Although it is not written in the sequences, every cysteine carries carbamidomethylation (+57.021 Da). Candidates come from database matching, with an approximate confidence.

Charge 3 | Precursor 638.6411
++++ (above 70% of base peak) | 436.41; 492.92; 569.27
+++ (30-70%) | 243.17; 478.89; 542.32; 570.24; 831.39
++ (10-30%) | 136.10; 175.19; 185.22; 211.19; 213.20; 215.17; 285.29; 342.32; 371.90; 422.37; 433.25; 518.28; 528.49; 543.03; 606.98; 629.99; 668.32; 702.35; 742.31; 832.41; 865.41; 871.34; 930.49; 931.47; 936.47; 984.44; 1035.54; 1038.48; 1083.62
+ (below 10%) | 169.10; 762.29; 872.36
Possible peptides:
- [-17.0265]-QLAHDGHELVYVPCHR 0.50
- [-17.0265]-QLAHDGHEIVYVPCHR 0.50
Neutral mass: 1912.901 Da
Peak annotations, assuming the first:
175.19 y1
569.27 y4
668.32 y5
831.39 y6
930.49 y7
433.25 b4
742.31 b7
371.90 b7++
871.34 b8
436.41 b8++
984.44 b9
492.92 b9++
1083.62 b10
542.32 b10++
136.10 imm Y
570.24 y4 iso1
832.41 y6 iso1
872.36 b8 iso1
931.47 y7 iso1

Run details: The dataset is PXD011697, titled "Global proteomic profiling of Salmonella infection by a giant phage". Recorded for this sample: organism: Salmonella enterica serovar Typhimurium; material: cells; medium: M9CA medium with glucose. The proteins were cleaved with trypsin. The mass spectrometer used for acquisition was Orbitrap Fusion Lumos. Expect fragment mass errors of up to 0.5 m/z.